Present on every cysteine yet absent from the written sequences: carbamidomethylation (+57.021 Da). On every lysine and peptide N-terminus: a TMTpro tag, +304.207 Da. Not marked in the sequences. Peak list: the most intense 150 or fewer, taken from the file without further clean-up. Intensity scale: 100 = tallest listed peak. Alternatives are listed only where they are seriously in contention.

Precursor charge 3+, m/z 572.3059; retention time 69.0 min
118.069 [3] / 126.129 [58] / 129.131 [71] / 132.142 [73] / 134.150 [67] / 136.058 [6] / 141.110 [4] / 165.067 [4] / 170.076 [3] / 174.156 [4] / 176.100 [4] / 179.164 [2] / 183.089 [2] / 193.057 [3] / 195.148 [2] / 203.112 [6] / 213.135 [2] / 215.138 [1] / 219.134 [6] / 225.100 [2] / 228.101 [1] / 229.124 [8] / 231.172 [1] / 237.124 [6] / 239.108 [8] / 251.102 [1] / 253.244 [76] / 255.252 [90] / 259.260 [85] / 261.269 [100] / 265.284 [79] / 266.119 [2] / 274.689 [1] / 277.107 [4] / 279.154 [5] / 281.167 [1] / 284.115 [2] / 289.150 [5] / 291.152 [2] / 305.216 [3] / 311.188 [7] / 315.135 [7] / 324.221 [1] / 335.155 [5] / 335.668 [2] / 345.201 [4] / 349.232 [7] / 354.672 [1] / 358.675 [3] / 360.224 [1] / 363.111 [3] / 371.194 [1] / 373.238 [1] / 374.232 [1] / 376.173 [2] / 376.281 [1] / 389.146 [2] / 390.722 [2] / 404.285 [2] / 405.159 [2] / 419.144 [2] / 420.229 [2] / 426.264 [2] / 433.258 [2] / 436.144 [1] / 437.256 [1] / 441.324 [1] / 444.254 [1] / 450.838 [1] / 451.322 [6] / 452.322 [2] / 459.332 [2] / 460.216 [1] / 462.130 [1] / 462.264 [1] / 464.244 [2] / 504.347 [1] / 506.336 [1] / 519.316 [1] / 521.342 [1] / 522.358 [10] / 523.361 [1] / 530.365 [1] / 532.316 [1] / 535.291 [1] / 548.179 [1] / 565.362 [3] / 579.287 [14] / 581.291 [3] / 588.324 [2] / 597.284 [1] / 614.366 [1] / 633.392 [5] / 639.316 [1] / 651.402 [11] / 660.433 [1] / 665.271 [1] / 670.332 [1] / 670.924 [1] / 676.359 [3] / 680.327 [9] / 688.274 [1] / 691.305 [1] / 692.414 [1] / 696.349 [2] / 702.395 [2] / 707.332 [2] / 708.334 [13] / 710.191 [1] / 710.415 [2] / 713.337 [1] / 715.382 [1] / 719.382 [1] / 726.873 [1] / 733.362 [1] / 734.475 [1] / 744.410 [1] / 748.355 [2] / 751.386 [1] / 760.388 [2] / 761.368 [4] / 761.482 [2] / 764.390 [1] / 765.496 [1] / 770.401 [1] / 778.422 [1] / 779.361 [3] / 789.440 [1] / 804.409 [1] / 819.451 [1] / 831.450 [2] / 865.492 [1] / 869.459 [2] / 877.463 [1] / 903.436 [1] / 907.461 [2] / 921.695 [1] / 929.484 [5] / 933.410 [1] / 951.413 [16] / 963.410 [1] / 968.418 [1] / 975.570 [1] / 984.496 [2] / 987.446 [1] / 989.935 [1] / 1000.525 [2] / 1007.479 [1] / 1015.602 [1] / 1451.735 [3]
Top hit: CNEAGDIEAK, good
Modifications: only the fixed ones; Chemical formula: C59[13C]14H121N15[15N]4O25S; Calculated monoisotopic mass: 1713.8853 Da; Share of listed intensity explained: 35%; Cleavages seen: 7 of 9; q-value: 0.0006; Protein: Protein FRG1 (Frg1, A0A3L7IJ78); Order not shown by the fragments: C1-N2, G5-D6
Assignments: 126.129 reporter; 129.131 reporter; 132.142 reporter; 134.150 reporter; 305.216 tag ion; 374.232 y4-NH3^2; 437.256 a1; 451.322 y1; 452.322 y1 M+1; 504.347 y2-H2O; 522.358 y2; 523.361 y2 M+1; 579.287 b2; 633.392 y3-H2O; 651.402 y3; 680.327 a3; 691.305 b3-NH3; 708.334 b3; 761.368 b4-H2O; 779.361 b4; 933.410 b6-H2O; 951.413 b6

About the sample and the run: The analysed material came from Cricetulus griseus. Sample details: run type: fraction series; strain: CHO-K1 GS; material: cells; extract: tryptic peptides, high pH reversed-phase fraction; fraction: fraction 1. Proteins were proteolysed with trypsin. Mass spectrometer: timsTOF Pro.